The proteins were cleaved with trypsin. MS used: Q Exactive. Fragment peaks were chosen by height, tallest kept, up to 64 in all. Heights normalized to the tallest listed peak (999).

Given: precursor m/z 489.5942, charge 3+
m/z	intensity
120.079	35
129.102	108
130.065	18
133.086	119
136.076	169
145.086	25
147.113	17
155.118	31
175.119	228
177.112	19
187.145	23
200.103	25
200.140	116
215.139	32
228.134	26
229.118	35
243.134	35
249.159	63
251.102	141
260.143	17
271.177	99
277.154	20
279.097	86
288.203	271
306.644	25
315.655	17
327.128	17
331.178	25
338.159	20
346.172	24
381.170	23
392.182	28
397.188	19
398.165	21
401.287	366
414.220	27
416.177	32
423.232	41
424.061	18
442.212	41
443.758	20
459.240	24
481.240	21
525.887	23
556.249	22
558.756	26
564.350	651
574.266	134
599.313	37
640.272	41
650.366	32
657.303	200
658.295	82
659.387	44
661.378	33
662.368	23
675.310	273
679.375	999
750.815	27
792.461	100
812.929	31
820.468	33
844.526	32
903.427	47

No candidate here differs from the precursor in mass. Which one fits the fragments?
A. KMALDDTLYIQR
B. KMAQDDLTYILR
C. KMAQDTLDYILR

Result: C, KMAQDTLDYILR.

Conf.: confident, 99%
What each peak is: 175.119 = y(1), 288.203 = y(2), 401.287 = y(3), 564.350 = y(4), 679.375 = y(5), 792.461 = y(6), 260.143 = b(2), 331.178 = b(3), 459.240 = b(4), 574.266 = b(5), 675.310 = b(6), 338.159 = b(6)++, 903.427 = b(8), 271.177 = y(2)-NH3, 442.212 = b(4)-NH3, 556.249 = b(5)-H2O, 657.303 = b(6)-H2O, 658.295 = b(6)-NH3, 187.145 = int TL-CO, 200.103 = int AQ, 215.139 = int TL, 229.118 = int LD, 249.159 = int YI-CO, 251.102 = int DY-CO, 277.154 = int YI, 279.097 = int DY, 392.182 = int LDY, 416.177 = int AQDT, 136.076 = imm(Y)